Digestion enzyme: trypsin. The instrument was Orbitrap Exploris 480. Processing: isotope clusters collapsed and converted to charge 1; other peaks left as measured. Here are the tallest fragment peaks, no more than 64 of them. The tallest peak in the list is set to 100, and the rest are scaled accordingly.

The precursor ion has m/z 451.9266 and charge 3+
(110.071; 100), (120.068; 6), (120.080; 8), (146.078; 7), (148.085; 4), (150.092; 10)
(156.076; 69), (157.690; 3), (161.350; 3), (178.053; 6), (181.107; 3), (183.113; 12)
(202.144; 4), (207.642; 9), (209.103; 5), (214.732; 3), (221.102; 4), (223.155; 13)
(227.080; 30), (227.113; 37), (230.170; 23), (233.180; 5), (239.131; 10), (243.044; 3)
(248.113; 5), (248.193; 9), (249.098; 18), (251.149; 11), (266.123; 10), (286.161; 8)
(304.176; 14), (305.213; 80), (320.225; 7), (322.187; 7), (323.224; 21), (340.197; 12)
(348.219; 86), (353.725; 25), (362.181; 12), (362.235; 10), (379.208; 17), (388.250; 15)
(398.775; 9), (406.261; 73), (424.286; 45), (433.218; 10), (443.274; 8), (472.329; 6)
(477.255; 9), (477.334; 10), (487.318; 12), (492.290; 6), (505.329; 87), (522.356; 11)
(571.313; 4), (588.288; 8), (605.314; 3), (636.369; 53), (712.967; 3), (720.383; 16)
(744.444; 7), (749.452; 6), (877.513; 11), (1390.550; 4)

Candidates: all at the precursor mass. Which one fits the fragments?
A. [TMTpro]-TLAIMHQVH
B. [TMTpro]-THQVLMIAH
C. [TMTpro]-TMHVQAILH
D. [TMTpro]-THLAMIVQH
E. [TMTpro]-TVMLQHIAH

E
b and y ions matched to peaks: 2 for A, 4 for B, 2 for C, 2 for D and 11 for E.

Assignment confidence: near certain
Marked peaks: 110.071 (imm. H), 156.076 (y1), 209.103 (y2-H2O), 223.155 (internal-HI-CO), 227.113 (y2), 239.131 (y4²⁺), 251.149 (internal-HI), 266.123 (internal-QH), 305.213 (cleaved tag), 322.187 (y3-H2O), 340.197 (y3), 379.208 (internal-LQH), 406.261 (b1), 477.255 (y4), 477.334 (a2), 487.318 (b2-H2O), 492.290 (internal-LQHI), 505.329 (b2), 588.288 (y5-NH3), 605.314 (y5), 636.369 (b3), 749.452 (b4), 877.513 (b5)